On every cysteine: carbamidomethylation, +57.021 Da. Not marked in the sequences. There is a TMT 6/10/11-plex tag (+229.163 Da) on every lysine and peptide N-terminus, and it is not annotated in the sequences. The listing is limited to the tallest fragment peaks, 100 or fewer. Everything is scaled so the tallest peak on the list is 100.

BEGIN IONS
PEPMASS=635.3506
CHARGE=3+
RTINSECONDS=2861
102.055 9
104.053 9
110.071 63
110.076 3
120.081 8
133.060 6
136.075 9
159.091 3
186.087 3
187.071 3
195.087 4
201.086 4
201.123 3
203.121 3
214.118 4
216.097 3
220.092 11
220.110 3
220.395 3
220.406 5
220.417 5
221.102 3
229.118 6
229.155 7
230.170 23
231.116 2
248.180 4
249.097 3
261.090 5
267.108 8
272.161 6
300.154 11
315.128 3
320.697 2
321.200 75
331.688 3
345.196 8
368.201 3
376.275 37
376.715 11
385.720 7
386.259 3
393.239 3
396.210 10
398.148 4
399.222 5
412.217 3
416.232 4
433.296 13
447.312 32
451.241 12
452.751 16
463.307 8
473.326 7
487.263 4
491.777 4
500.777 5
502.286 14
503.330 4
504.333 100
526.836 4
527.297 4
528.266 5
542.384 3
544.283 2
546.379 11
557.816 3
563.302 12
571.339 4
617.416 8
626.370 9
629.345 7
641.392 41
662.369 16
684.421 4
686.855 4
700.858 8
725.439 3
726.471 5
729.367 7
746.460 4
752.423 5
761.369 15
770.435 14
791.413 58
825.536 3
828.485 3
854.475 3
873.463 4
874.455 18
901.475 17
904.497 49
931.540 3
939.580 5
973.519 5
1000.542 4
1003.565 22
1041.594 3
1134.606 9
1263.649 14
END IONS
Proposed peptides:
* DAFVELVMEHGAK, 99%
Modifications: only the fixed ones
Elemental formula: C80[13C]8H140N18[15N]2O24S
Calculated monoisotopic mass: 1903.0279 Da
Mass error: +1.1 ppm
Intensity explained: 69%
Bond coverage: 12 of 12
Organism: Oceanidesulfovibrio marinus
Precursor neutral mass: 1903.030 Da
Order not shown by the fragments: none
What each peak is: 504.333 [y3], 321.200 [y4^2+], 110.071 [immonium H], 791.413 [b5], 904.497 [b6], 641.392 [y4], 376.275 [y1], 447.312 [y2], 230.170 [whole tag], 1003.565 [b7], 901.475 [y6], 662.369 [b4], 1263.649 [b9], 770.435 [y5], 563.302 [b3], 451.241 [y6^2+], 376.715 [y5-18^2+], 1134.606 [b8], 102.055 [immonium E], 104.053 [immonium M], 700.858 [b10^2+], 120.081 [immonium F], 345.196 [b1], 267.108 [internal EH], 629.345 [precursor-18^3+], 385.720 [y5^2+], 729.367 [b11^2+], 229.118 [internal VE], 500.777 [y7^2+], 261.090 [internal ME], 752.423 [y5-18], 1000.542 [y7], 416.232 [b2], 398.148 [internal MEH], 195.087 [internal HG], 201.123 [internal VE-28], 249.097 [internal EH-18], 203.121 [internal VM-28], 231.116 [internal VM]

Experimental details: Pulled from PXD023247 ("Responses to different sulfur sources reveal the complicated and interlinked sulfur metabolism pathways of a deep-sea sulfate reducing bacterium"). organism=Oceanidesulfovibrio marinus. The sample: run type: fraction series; strain: CS1; material: cells. The digestion used trypsin. MS/MS on Q Exactive Plus, fragmentation by HCD.